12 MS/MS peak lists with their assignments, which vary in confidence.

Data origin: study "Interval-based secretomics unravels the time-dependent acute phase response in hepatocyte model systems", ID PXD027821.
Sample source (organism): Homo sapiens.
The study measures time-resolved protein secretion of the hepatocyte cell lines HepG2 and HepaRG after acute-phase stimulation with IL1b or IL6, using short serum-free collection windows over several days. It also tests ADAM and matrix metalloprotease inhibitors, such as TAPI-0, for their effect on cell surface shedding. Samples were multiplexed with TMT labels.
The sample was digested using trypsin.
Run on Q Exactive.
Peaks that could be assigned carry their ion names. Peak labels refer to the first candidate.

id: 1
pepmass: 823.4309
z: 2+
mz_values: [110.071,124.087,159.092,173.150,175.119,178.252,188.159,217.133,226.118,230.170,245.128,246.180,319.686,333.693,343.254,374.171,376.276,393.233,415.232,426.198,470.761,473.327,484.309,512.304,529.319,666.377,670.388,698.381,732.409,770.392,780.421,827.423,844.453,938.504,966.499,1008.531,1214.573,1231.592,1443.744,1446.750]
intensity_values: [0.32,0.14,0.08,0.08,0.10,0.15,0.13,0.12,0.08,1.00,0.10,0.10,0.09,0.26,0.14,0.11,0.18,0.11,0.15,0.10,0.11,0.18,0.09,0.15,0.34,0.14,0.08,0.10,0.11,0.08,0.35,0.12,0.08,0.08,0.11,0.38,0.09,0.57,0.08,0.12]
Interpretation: no confident match

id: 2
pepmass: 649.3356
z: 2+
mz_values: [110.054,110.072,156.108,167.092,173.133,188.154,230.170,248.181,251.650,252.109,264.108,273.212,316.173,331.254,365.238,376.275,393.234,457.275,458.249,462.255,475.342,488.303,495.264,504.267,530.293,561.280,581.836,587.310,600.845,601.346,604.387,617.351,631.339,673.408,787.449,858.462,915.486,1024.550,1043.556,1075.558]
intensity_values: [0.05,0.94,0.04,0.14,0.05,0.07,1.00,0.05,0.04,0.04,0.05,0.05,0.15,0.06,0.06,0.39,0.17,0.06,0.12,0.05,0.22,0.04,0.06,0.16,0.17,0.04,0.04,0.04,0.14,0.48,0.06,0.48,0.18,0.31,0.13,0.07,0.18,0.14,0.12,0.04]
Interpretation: unidentified

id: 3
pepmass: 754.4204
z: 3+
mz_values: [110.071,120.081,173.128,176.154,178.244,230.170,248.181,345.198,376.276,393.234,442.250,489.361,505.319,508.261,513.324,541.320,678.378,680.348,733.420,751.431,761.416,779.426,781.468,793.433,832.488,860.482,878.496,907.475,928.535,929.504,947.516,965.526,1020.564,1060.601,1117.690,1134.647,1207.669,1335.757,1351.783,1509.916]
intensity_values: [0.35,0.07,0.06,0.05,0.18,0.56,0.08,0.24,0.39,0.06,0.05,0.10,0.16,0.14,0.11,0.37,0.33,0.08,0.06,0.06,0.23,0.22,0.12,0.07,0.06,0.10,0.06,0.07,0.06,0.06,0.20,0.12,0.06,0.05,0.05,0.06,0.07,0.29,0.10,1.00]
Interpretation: no reliable match

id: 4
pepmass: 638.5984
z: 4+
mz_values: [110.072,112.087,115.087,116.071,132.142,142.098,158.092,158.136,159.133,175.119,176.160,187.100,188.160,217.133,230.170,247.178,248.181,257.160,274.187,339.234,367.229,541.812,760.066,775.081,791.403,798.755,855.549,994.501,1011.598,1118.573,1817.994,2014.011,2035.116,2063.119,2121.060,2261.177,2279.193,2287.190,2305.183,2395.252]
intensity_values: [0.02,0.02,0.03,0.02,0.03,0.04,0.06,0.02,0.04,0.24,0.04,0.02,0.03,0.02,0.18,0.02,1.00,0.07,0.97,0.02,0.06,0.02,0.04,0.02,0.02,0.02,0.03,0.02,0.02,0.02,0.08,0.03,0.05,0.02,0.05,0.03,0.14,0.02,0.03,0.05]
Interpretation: unknown

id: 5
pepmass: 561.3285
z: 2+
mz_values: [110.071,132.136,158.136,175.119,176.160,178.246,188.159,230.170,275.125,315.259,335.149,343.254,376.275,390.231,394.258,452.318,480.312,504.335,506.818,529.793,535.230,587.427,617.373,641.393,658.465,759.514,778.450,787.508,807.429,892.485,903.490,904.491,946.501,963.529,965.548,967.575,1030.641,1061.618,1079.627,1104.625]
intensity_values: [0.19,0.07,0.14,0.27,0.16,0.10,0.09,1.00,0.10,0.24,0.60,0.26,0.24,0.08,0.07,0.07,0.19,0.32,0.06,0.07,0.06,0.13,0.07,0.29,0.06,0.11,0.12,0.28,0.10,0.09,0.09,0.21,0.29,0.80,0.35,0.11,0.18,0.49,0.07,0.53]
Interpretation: unknown

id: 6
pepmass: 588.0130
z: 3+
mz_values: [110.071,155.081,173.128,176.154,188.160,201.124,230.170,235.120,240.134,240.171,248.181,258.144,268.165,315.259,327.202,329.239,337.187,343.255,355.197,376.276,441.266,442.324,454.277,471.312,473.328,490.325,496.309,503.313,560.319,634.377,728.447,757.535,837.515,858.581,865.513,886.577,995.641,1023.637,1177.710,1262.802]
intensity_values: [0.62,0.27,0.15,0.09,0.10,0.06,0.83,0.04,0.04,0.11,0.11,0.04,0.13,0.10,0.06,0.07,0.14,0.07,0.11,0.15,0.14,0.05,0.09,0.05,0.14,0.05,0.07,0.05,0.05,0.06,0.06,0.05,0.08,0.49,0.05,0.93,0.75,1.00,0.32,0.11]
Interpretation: unknown

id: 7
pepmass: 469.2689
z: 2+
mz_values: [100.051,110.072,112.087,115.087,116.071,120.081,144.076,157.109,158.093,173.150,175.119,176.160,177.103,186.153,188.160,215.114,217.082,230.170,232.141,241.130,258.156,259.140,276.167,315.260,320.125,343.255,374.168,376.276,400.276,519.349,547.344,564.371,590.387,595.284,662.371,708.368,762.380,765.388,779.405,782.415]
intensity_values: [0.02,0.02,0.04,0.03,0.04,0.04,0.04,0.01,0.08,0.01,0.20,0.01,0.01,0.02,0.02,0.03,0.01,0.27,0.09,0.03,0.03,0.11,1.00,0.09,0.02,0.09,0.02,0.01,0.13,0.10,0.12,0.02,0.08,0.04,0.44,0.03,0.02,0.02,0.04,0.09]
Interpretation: unidentified

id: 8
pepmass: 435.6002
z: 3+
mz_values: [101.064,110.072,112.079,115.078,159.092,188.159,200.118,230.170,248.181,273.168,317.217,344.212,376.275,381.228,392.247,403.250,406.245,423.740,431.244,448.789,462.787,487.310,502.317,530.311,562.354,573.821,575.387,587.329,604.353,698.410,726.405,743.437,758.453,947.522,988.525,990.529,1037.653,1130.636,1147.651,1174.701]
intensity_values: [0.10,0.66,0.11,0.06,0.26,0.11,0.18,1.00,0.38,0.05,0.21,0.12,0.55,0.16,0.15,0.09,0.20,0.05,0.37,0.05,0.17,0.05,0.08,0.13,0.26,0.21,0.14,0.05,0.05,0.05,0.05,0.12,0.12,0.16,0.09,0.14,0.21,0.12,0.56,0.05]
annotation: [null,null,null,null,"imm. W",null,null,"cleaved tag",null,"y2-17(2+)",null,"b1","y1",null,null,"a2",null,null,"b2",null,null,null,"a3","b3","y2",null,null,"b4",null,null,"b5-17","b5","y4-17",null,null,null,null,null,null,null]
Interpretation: (tmt)-NSVGRWK(tmt)
Match probability: 0.95
Mods: a TMT 6/10/11-plex tag on the N-terminus and a TMT 6/10/11-plex tag on K7; Elemental formula: C53[13C]8H99N15[15N]2O14; Calculated mass: 1303.7766 Da; Backbone bonds with an ion: 6 of 6; Protein match: Fibronectin (FN1, P02751); Location: 649-655; Organism: Homo sapiens

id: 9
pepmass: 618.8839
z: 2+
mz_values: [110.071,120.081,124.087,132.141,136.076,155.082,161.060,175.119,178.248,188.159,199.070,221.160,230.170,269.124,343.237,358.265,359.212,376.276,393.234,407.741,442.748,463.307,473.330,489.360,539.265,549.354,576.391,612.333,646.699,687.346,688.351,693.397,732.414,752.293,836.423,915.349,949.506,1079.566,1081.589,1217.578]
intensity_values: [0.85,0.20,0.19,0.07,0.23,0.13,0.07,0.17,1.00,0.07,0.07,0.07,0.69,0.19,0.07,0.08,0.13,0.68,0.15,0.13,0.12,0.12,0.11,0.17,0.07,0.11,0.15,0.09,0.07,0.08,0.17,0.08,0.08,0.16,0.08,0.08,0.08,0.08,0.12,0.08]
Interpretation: none found

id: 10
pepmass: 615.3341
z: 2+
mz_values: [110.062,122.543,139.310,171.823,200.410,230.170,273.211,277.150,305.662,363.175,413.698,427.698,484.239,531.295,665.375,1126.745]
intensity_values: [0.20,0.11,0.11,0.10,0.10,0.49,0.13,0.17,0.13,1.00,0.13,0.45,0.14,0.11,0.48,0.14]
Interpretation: unknown

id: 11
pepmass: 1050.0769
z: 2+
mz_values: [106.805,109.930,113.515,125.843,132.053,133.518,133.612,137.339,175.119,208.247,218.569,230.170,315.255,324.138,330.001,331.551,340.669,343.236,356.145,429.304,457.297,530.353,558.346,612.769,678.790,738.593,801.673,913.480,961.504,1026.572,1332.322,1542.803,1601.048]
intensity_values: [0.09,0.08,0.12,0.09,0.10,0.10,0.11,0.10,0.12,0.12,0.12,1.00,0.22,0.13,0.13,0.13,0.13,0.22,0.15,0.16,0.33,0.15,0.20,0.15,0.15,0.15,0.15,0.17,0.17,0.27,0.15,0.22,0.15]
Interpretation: unassigned

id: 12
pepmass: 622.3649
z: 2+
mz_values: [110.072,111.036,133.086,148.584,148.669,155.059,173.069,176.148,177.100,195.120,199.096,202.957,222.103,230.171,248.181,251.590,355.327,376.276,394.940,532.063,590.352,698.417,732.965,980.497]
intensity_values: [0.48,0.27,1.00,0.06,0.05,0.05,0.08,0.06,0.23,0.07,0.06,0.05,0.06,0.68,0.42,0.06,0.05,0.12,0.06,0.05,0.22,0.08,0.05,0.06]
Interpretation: no confident match